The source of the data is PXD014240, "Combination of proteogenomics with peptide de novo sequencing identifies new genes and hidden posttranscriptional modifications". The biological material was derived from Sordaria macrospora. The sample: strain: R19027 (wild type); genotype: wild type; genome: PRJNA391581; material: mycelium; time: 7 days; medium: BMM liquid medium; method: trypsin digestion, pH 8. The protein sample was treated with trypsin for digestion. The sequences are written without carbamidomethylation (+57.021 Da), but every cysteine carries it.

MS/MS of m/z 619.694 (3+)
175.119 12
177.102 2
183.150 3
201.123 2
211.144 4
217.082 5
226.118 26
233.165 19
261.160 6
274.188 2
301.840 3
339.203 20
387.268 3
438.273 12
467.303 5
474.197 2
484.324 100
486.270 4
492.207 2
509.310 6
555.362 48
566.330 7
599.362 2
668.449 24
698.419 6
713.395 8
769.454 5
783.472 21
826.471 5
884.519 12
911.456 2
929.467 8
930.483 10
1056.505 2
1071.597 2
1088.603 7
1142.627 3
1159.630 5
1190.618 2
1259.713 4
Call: IFPQIVAGFTDLAPIVR (confidence 99%)
Mods: none
Chemical formula: C89H141N21O22
Calculated mass: 1856.0560 Da
Source protein: Protein kinase domain-containing protein (SMACR_07848, A0A8S8ZTK9)
Residues: 392-408
Taxon: Sordaria macrospora
Fragment ions: y1 +R at 175.119, y2 +V at 274.188, y3 +I at 387.268, y4 +P at 484.324, y5 +A at 555.362, y6 +L at 668.449, y7 +D at 783.472, y8 +T at 884.519, y10 +GF at 1088.603, y11 +A at 1159.630, b2 +IF at 261.160, b4 +PQ at 486.270, b5 +I at 599.362, b6 +V at 698.419, b7 +A at 769.454, b8 +G at 826.471, y4-NH3 at 467.303, y10-NH3 at 1071.597, y11-NH3 at 1142.627, a2 at 233.165, int(PI-CO) at 183.150, int(PI) at 211.144, int(TD) at 217.082, int(PQ) at 226.118, int(PQI) at 339.203, int(PQIV) at 438.273, int(PQIVA) at 509.310, int(PQIVAG) at 566.330